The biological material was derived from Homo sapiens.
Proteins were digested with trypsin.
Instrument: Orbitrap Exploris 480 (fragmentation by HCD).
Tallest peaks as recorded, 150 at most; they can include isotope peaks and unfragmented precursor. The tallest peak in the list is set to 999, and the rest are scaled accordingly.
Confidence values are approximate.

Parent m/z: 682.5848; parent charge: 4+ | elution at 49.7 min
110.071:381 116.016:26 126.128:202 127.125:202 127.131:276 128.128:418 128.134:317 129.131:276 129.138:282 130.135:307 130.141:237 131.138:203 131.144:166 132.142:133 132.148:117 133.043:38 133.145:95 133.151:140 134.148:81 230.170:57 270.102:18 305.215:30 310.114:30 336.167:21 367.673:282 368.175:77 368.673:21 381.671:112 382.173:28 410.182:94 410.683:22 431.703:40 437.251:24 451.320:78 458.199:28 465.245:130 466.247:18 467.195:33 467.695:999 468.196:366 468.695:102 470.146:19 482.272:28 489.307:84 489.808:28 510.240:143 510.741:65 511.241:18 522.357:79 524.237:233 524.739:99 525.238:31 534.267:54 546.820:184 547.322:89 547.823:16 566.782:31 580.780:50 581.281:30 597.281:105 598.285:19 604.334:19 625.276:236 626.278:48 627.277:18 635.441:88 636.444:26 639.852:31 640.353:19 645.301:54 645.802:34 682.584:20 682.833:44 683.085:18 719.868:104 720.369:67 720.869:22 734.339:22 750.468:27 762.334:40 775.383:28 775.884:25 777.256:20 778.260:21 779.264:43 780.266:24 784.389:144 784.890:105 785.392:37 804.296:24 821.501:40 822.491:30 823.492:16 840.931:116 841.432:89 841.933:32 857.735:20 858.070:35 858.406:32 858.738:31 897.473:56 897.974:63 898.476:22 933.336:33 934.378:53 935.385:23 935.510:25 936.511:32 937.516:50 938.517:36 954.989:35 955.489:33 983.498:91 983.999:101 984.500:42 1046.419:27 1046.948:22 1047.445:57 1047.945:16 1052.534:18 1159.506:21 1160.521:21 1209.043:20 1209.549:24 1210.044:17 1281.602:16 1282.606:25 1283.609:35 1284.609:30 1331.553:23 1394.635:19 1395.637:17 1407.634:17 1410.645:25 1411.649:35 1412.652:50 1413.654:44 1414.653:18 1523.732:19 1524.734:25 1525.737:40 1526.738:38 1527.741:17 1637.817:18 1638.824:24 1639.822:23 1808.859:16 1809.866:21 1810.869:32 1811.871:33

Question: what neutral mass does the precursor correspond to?
2726.310 Da, obtained as 4 × (m/z − 1.00728).

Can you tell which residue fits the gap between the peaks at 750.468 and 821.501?
A gap of 71.033 fits alanine (A), residue mass 71.037.

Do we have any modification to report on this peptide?
Yes. Reportable: a TMTpro tag on the N-terminus, carbamidomethylation on C1, carbamidomethylation on C2, carbamidomethylation on C9 and a TMTpro tag on K18.

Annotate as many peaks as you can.
451.320 (y1 +K[TMTpro]), 522.357 (y2 +A), 635.441 (y3 +L), 750.468 (y4 +D), 821.501 (y5 +A), 489.307 (y6++ +R), 546.820 (y7++ +D), 604.334 (y8++ +D), 639.852 (y9++ +A), 719.868 (y10++ +C[Carbamidomethyl]), 784.389 (y11++ +E), 840.931 (y12++ +L), 897.473 (y13++ +L), 954.989 (y14++ +D), 983.498 (y15++ +G), 465.245 (b1 +[TMTpro]-C[Carbamidomethyl]), 625.276 (b2 +C[Carbamidomethyl]), 762.334 (b3 +H), 381.671 (b3++), 410.182 (b4++ +G), 934.378 (b5 +D), 467.695 (b5++), 524.237 (b6++ +L), 580.780 (b7++ +L), 645.301 (b8++ +E), 1046.948 (b15++), 775.383 (y11-H2O++), 437.251 (a1), 597.281 (a2), 734.339 (a3), 682.584 (precursor++++), 310.114 (int(HGD)), 458.199 (int(ADDR)), 470.146 (int(C[Carbamidomethyl]HGD)), 110.071 (imm(H)), 133.043 (imm(C(cam))), 305.215 (whole tag), 126.128 (tag reporter), 127.125 (tag reporter), 127.131 (tag reporter), 128.128 (tag reporter), 128.134 (tag reporter), 129.131 (tag reporter), 129.138 (tag reporter), 130.135 (tag reporter), 130.141 (tag reporter), 131.138 (tag reporter), 131.144 (tag reporter), 132.142 (tag reporter), 132.148 (tag reporter), 133.145 (tag reporter), 133.151 (tag reporter), 134.148 (tag reporter), 382.173 (b3++ 13C), 410.683 (b4++ 13C), 466.247 (b1 13C), 468.196 (b5++ 13C), 468.695 (b5++ 13C2), 489.808 (y6++ 13C), 524.739 (b6++ 13C), 525.238 (b6++ 13C2), 547.322 (y7++ 13C), 547.823 (y7++ 13C2), 581.281 (b7++ 13C), 598.285 (a2 13C), 626.278 (b2 13C), 627.277 (b2 13C2), 636.444 (y3 13C), 640.353 (y9++ 13C), 645.802 (b8++ 13C), 682.833 (precursor++++ 13C), 683.085 (precursor++++ 13C2), 720.369 (y10++ 13C), 720.869 (y10++ 13C2), 775.884 (y11-H2O++ 13C), 784.890 (y11++ 13C), 785.392 (y11++ 13C2), 841.432 (y12++ 13C), 841.933 (y12++ 13C2), 897.974 (y13++ 13C), 898.476 (y13++ 13C2), 935.385 (b5 13C), 955.489 (y14++ 13C), 983.999 (y15++ 13C), 984.500 (y15++ 13C2)

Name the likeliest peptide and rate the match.
#1 [TMTpro]-C[Carbamidomethyl]C[Carbamidomethyl]HGDLLEC[Carbamidomethyl]ADDRADLAK[TMTpro] [99%]

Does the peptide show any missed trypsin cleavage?
After R13; 1 in total.

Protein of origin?
Albumin (ALB, P02768), residues 269 to 286; the same sequence is also encoded elsewhere (other genes: 1).